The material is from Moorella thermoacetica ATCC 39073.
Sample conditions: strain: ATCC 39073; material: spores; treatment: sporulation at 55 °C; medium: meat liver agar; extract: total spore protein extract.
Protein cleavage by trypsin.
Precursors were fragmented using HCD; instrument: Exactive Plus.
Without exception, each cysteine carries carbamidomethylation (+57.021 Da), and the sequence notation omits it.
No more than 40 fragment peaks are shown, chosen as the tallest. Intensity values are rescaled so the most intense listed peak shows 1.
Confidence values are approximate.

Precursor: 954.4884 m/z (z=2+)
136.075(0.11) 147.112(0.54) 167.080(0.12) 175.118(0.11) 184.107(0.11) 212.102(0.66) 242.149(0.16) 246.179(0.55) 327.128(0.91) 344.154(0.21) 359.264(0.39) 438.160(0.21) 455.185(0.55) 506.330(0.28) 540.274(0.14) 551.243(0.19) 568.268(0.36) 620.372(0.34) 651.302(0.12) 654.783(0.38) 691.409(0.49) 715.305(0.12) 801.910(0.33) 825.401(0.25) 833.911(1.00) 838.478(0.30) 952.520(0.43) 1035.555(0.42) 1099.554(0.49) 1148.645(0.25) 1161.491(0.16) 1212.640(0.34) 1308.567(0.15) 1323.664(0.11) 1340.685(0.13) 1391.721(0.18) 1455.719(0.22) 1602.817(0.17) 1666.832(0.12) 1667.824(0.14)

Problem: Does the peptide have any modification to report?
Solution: Yes. Reportable: oxidation on M9.

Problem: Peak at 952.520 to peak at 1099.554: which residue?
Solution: The spacing of 147.034 matches methionine (M) with oxidation, whose residue mass is 147.035.

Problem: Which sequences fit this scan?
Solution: AGIPNDQLM(+15.99)NFANFLVK
Confidence: 0.99

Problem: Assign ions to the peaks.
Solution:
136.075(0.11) [?] 147.112(0.54) [y1+] 167.080(0.12) [?] 175.118(0.11) [?] 184.107(0.11) [int. PN-CO] 212.102(0.66) [int. PN] 242.149(0.16) [b3+] 246.179(0.55) [y2+] 327.128(0.91) [int. PND] 344.154(0.21) [?] 359.264(0.39) [y3+] 438.160(0.21) [?] 455.185(0.55) [int. PNDQ] 506.330(0.28) [y4+] 540.274(0.14) [a6+] 551.243(0.19) [b6-NH3+] 568.268(0.36) [b6+] 620.372(0.34) [y5+] 651.302(0.12) [?] 654.783(0.38) [?] 691.409(0.49) [y6+] 715.305(0.12) [int. PNDQLM(+15.99)] 801.910(0.33) [y14-CH4SO++] 825.401(0.25) [y14-NH3++] 833.911(1.00) [y14++] 838.478(0.30) [y7+] 952.520(0.43) [y8+] 1035.555(0.42) [y9-CH4SO+] 1099.554(0.49) [y9+] 1148.645(0.25) [y10-CH4SO+] 1161.491(0.16) [?] 1212.640(0.34) [y10+] 1308.567(0.15) [?] 1323.664(0.11) [y11-NH3+] 1340.685(0.13) [y11+] 1391.721(0.18) [y12-CH4SO+] 1455.719(0.22) [y12+] 1602.817(0.17) [y14-CH4SO+] 1666.832(0.12) [?] 1667.824(0.14) [?]